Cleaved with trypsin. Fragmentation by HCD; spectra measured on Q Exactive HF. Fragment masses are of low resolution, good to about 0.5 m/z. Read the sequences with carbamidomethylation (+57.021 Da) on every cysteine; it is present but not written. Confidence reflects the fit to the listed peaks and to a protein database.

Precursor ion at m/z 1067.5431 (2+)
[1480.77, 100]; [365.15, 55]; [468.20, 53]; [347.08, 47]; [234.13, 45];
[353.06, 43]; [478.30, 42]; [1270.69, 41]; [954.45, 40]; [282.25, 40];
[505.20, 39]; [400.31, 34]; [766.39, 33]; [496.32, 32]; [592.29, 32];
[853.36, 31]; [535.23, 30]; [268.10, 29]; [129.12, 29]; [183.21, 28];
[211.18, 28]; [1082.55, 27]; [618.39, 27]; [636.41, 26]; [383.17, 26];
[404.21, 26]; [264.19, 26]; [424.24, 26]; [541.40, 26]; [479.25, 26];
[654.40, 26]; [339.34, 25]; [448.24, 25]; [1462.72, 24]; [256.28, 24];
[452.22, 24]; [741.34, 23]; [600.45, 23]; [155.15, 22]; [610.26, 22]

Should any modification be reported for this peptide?
Modifications to report: none.

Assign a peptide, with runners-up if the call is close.
TGPPSTLPLSTQTSSGSSTLSK
Certainty: very strong

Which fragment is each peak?
| m/z | ion |
|---|---|
| 129.12 | y(1)-H2O |
| 234.13 | y(2) |
| 256.28 | b(3) |
| 347.08 | y(3) |
| 353.06 | b(4) |
| 448.24 | y(4) |
| 535.23 | y(5) |
| 541.40 | b(6) |
| 592.29 | y(12)^2 |
| 636.41 | b(7)-H2O |
| 654.40 | b(7) |
| 741.34 | y(15)^2 |
| 766.39 | y(8) |
| 853.36 | y(9) |
| 954.45 | y(10) |
| 1082.55 | y(11) |
| 1270.69 | y(13) |
| 1462.72 | y(15)-H2O |
| 1480.77 | y(15) |

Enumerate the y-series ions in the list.
y2, y3, y4, y5, y8, y9, y10, y11, y12, y13 and y15.

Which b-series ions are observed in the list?
b3, b4, b6 and b7.